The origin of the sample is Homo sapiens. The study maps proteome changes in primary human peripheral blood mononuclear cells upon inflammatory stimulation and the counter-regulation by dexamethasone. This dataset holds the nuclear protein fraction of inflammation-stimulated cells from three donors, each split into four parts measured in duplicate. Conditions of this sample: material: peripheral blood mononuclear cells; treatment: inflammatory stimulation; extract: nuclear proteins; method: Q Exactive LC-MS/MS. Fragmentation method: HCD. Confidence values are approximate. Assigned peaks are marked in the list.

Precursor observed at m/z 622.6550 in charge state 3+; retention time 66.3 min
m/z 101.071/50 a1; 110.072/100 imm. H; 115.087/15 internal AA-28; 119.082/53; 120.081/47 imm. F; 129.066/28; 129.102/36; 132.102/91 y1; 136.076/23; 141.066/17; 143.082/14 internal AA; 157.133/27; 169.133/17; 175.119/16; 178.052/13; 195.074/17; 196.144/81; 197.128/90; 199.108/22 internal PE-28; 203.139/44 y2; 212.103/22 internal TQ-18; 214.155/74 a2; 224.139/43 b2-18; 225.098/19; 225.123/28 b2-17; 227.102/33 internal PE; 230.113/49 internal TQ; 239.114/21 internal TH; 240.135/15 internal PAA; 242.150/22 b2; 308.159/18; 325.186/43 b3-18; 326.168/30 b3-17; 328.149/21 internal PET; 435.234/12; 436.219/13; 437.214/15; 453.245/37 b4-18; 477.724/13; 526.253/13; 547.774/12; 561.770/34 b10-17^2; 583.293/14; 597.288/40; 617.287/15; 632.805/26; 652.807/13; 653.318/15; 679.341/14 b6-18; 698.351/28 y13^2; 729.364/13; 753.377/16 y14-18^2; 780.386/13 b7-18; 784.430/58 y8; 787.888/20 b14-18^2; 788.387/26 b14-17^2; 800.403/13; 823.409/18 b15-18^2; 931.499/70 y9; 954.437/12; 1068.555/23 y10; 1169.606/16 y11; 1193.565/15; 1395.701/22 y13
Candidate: QLTQPETHFGREPAAAI
How sure: very strong, 99%
Competing matches: none close
PTMs: none
Monoisotopic mass: 1864.9432 Da
Precursor error: +0.0 ppm
Bond coverage: 8 of 16
Protein: Drebrin-like protein (DBNL, Q9UJU6)
Protein positions: 289-305